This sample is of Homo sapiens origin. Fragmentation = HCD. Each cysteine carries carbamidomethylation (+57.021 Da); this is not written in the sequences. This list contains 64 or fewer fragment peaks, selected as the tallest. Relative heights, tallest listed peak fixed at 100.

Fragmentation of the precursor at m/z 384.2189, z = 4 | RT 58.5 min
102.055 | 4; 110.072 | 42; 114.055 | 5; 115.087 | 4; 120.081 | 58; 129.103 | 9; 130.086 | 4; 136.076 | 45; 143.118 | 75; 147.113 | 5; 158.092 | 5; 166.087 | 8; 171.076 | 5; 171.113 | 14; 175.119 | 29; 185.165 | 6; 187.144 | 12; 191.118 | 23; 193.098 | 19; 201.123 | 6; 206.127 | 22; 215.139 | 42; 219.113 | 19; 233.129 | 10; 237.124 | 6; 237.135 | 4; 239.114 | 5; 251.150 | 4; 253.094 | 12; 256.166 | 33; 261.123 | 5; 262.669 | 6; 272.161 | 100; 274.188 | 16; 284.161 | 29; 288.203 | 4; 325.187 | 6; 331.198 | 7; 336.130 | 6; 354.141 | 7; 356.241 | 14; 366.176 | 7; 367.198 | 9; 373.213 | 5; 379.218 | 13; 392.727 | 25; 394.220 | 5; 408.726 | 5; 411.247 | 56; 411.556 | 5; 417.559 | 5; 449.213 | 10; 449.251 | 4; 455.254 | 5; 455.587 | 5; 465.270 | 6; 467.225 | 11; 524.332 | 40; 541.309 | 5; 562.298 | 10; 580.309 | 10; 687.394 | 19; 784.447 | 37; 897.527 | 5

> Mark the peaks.
175.119 is y1 +R; 274.188 is y2 +V; 411.247 is y3 +H; 206.127 is y3 2+; 524.332 is y4 +L; 262.669 is y4 2+; 687.394 is y5 +Y; 784.447 is y6 +P; 392.727 is y6 2+; 897.527 is y7 +I; 379.218 is y9 3+ +HT; 417.559 is y10 3+ +D; 455.254 is y11 3+ +L; 171.113 is b2 +AV; 158.092 is y1-NH3; 394.220 is y3-NH3; 143.118 is a2; 187.144 is internal TI-CO; 215.139 is internal TI; 233.129 is internal PY-CO; 237.135 is internal HV; 239.114 is internal HT; 251.150 is internal LH; 253.094 is internal DH; 261.123 is internal PY; 336.130 is internal DHT-H2O; 354.141 is internal DHT; 366.176 is internal LDH; 449.251 is internal HTIP; 467.225 is internal LDHT; 110.072 is immonium H; 136.076 is immonium Y; 455.587 is y11 3+ isotope

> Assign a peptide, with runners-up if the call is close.
AVLDHTIPYLHVR (almost certain)

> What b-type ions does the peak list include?
b2.